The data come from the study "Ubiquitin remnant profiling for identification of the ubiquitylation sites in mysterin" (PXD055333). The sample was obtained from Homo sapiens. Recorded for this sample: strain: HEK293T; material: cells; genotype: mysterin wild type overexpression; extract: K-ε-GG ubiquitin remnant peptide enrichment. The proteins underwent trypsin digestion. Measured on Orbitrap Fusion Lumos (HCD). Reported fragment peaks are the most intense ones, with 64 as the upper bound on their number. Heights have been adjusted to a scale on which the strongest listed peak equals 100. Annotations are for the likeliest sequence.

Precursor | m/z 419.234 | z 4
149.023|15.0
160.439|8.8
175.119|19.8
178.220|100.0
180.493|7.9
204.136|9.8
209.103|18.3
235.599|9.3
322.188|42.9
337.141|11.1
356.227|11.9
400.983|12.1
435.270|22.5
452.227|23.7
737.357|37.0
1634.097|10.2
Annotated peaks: 175.119 -> y1, 209.103 -> b2, 322.188 -> b3, 435.270 -> b4, 452.227 -> y3, 737.357 -> y6
Likeliest peptide: AHLILFK[+114.0429]GDLNYR
Match probability: 99%
PTMs: a diglycine remnant of ubiquitin on K7; Organism: Homo sapiens